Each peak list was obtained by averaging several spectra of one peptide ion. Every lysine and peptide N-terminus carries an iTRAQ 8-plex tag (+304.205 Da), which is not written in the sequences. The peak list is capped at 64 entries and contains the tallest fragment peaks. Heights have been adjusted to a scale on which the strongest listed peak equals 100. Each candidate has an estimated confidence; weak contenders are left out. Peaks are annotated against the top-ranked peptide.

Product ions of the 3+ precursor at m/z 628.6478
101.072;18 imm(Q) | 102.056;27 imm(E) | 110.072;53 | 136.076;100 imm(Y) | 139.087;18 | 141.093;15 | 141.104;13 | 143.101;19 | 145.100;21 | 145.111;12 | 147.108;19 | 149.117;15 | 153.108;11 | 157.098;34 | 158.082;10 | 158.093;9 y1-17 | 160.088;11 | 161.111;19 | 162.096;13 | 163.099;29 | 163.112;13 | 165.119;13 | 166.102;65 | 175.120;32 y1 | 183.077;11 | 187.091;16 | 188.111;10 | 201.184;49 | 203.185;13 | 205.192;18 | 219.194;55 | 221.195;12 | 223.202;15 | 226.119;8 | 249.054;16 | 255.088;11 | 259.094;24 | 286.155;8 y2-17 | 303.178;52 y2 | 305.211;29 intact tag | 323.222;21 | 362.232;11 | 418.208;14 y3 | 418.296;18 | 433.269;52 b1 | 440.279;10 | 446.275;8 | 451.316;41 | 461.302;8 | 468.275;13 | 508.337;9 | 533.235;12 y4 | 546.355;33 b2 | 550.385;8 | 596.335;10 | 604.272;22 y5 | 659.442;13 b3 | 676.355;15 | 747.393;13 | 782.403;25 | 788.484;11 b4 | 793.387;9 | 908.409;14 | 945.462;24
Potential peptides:
#1 QLLEYDDVAN(deam)DQR (very strong)
Modified residues: deamidation on N10 | Chemical formula: C73[13C]7H126N21[15N]O30 | Share of listed intensity explained: 32% | Bonds covered: 9 of 12 | Protein: Protein translocase subunit SecA (secA, P10408) | Position in protein: 644-656 | Taxon: Escherichia coli | Residues the ladder does not order: Y5-V8

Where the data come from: The sample was taken from Escherichia coli. Fragmentation mode: HCD.